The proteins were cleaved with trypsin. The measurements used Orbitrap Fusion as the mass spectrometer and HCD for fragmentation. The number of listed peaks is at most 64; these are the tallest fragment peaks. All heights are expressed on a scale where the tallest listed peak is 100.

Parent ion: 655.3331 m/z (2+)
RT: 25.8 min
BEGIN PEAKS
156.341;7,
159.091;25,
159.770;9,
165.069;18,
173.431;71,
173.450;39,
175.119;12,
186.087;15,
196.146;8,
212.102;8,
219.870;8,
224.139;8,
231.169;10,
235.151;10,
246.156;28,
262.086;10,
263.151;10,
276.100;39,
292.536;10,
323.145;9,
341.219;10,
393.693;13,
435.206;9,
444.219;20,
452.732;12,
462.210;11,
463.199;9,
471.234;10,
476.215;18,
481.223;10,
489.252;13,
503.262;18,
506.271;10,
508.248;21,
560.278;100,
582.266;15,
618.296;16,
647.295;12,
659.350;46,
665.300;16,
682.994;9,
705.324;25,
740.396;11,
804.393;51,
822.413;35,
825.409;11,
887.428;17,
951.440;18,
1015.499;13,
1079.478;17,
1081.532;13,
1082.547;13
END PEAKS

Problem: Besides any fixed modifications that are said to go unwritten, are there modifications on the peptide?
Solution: Yes: oxidation on M1 and oxidation on M8.

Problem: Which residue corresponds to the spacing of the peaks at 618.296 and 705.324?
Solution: Gap of 87.028 observed, consistent with residue mass 87.032 for serine (S).

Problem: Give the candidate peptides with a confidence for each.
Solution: M[+15.9949]NKVESVM[+15.9949]QIV [90%]

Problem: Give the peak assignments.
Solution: 231.169 -> y(2); 262.086 -> b(2); 341.219 -> y(3)-H2O; 393.693 -> b(7)-H2O²⁺; 471.234 -> b(4)-H2O; 476.215 -> b(8)²⁺; 489.252 -> b(4); 506.271 -> y(4); 618.296 -> b(5); 705.324 -> b(6); 740.396 -> b(7)-CH4SO; 804.393 -> b(7); 887.428 -> b(8)-CH4SO; 951.440 -> b(8); 1079.478 -> b(9)
Likely also present: NAHSATTWSGQYVGGAEAR, charge 3, m/z 654.97; its peaks: 175.119 -> y(1); 186.087 -> b(2); 246.156 -> y(2); 323.145 -> b(3); 560.278 -> y(6); 582.266 -> b(6); 659.350 -> y(7); 822.413 -> y(8)